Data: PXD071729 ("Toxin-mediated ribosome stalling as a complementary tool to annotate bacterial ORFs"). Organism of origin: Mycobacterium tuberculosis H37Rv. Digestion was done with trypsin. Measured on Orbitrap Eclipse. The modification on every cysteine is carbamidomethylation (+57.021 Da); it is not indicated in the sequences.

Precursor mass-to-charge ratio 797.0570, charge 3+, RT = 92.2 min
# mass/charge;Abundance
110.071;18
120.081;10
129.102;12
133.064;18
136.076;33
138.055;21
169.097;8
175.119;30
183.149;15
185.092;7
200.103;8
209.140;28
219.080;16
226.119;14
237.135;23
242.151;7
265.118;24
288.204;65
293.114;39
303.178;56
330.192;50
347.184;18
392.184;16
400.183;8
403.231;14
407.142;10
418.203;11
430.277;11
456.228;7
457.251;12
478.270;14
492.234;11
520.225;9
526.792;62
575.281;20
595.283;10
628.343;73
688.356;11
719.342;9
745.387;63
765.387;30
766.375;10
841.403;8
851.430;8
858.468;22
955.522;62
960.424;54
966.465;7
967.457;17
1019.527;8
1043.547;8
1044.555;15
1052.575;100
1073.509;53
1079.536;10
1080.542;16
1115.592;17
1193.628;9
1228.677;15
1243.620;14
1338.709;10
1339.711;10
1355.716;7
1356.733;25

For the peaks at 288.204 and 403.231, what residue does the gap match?
Peak-to-peak difference 115.027; matches aspartate (D), residue mass 115.027.

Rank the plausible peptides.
{"YEVAAAGGVDTTSDPPIGLGDDLR": "almost certain"}

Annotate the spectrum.
136.076 Imm-Y; 175.119 y1; 200.103 int AAG; 242.151 int VAA; 265.118 a2; 288.204 y2; 293.114 b2; 392.184 b3; 403.231 y3; 478.270 y9^2; 526.792 y10^2; 575.281 y5; 688.356 y6; 719.342 b8; 745.387 y7; 858.468 y8; 955.522 y9; 1052.575 y10

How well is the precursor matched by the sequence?
We calculate m/z 797.0554, so the error is +2.0 ppm.

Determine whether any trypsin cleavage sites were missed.
Zero.

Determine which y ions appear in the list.
y1, y2, y3, y5, y6, y7, y8, y9 and y10.